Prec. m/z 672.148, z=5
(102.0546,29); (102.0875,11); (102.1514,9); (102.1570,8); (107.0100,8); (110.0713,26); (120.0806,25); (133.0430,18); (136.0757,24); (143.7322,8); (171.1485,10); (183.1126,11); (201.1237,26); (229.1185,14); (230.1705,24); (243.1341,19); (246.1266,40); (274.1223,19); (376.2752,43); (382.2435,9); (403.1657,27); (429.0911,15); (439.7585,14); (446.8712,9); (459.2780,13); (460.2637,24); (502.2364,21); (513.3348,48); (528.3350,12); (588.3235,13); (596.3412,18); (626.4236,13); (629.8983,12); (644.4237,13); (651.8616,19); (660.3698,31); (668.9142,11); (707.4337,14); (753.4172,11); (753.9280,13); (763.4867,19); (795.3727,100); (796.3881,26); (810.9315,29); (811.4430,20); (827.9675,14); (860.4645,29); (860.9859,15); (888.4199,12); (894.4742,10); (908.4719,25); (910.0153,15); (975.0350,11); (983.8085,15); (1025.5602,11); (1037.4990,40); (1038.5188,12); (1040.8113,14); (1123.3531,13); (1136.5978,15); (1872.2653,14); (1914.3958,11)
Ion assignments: imm E (102.05) | imm H (110.07) | imm C(cam) (133.04) | imm Y (136.08) | int DL-CO (201.12) | int DL (229.12) | whole tag (230.17) | int LE (243.13) | int C[+57.0215]I-CO (246.13) | int C[+57.0215]I (274.12) | y1 (376.28) | y4++ (382.24) | int C[+57.0215]IE (403.17) | y5++ (439.76) | b2 (460.26) | int LEVC[+57.0215] (502.24) | y2 (513.33) | y8++ (596.34) | y3 (626.42) | y9-NH3++ (651.86) | y9++ (660.37) | y11++ (753.42) | y4 (763.49) | b5 (795.37) | y12++ (810.93) | y13++ (860.46) | b6 (908.47) | y14++ (910.02) | b7 (1037.50)
Matches:
1) [+229.1629]-TEYGDLEVC[+57.0215]IEVVDSVQEAIDHIHK[+229.1629] (prob. 0.99)
Monoisotopic mass: 3355.7012 Da | Intensity explained: 64% | Bond coverage: 15 of 24 | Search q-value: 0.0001 | Protein: Delta-1-pyrroline-5-carboxylate synthase (Aldh18a1, A0A8I6AAN3) | Residues: 666-690 | Protein's organism: Rattus norvegicus | Neutral mass: 3355.704 Da

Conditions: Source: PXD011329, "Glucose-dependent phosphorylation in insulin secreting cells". Origin (species): Rattus norvegicus. Recorded for this sample: strain: INS-1E; material: cell lysate; medium: Krebs-Ringer bicarbonate HEPES buffer; multiplexed conditions: high glucose 16.7 mM and low glucose 2.5 mM at 5, 30 and 60 min. Proteins were digested with trypsin. Spectra were acquired on LTQ Orbitrap Elite.